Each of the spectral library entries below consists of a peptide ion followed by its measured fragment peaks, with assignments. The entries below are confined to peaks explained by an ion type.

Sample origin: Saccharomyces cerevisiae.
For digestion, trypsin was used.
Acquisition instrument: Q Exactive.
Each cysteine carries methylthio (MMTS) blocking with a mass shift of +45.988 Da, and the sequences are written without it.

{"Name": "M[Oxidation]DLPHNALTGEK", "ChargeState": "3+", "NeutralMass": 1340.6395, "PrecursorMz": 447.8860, "peak_list": [[110.071,1000,"immonium H"],[129.102,657,"y1-H2O"],[147.112,634,"y1"],[130.086,431,"y1-NH3"],[434.226,317,"y4"],[102.055,254,"immonium E"],[483.751,223,"y9++"],[732.382,187,"y7"],[618.341,162,"y6"],[265.153,144,"y5-H2O++"],[333.176,138,"y3"],[547.305,137,"y5"],[104.053,126,"immonium M"],[869.433,65,"y8"],[263.069,50,"b2"]]}
Assignment confidence: secure, 99%

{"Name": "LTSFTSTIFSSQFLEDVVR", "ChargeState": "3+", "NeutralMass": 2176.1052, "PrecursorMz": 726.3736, "peak_list": [[730.409,1000,"y6"],[877.476,930,"y7"],[617.321,906,"y5"],[488.282,488,"y4"],[1179.587,383,"y10"],[175.118,375,"y1"],[187.143,356,"a2"],[373.254,354,"y3"],[215.138,262,"b2"],[720.356,250,"b7-H2O"],[1327.666,242,"y11 isotope"],[1092.563,231,"y9"],[1326.657,215,"y11"],[284.159,120,"b3-H2O"],[1005.522,118,"y8"],[619.314,112,"b6-H2O"],[261.158,105,"internal IF"],[989.511,101,"y8-NH3 isotope"],[235.107,100,"internal SF"],[274.186,99,"y2"],[217.097,97,"internal SF-H2O"],[233.164,96,"internal IF-CO"],[207.112,87,"internal SF-CO"],[988.499,84,"y8-NH3"],[833.436,76,"b8-H2O"],[216.096,72,"internal SQ"],[851.442,64,"b8"],[197.128,61,"b2-H2O"],[637.321,60,"b6"]]}
Assignment confidence: secure, 99%